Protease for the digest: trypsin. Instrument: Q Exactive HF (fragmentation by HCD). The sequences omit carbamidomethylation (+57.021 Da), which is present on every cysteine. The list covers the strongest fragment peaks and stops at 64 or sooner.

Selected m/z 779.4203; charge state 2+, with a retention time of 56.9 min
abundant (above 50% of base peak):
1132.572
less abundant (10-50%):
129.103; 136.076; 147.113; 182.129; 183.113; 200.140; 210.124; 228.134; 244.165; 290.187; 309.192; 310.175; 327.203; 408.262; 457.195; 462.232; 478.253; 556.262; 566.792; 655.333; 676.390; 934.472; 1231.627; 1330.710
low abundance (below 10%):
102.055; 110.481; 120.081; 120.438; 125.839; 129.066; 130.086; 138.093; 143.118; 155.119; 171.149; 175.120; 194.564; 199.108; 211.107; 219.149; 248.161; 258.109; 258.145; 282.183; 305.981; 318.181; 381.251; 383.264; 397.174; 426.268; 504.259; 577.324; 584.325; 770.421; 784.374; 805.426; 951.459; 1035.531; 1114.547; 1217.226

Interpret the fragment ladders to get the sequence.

Precursor at m/z 779.4203 and 2+, hence neutral mass 1556.826 Da.

y series, C-terminal end first, starting from the mass of water plus a proton (19.018):
y1 147.113: +128.095 = K
y2 248.161: +101.048 = T
y4 478.253: +230.092 = possibly E + T, or M + V (order not shown)
y5 577.324: +99.071 = V
y6 676.390: +99.066 = V
y7 805.426: +129.036 = E
y8 934.472: +129.046 = E
y9 1035.531: +101.059 = T
y10 1132.572: +97.041 = P
y11 1231.627: +99.055 = V
y12 1330.710: +99.083 = V
Gap from the last y ion to MH+: 227.12 = possibly A + R, or L/I + N, or Q + V (order not shown)

b ladder (N-terminus first), start = proton (1.007):
b2 228.134: +227.127 = possibly A + R, or L/I + N, or Q + V (order not shown)
b3 327.203: +99.069 = V
b4 426.268: +99.065 = V

Result: [227.127 Da]VVPTEEVV[230.092 Da]TK, incomplete where a mass is shown.

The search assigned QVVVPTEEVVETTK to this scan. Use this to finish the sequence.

QV accounts for the 227.127 gap (calc. 227.127).
ET accounts for the 230.092 gap (calc. 230.090).
The whole peptide comes to 1556.830 Da, against 1556.826 measured.

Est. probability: 99%
Peak labels:
102.055	imm E
129.103	y1-H2O
130.086	y1-NH3
147.113	y1
199.108	internal PT
200.140	a2
210.124	b2-H2O
211.107	b2-NH3
228.134	b2
248.161	y2
309.192	b3-H2O
310.175	b3-NH3
327.203	b3
408.262	b4-H2O
426.268	b4
457.195	internal PTEE
478.253	y4
556.262	internal PTEEV
566.792	y10^2
577.324	y5
655.333	internal PTEEVV
676.390	y6
770.421	precursor-H2O^2
805.426	y7
934.472	y8
1035.531	y9
1114.547	y10-H2O
1132.572	y10
1231.627	y11
1330.710	y12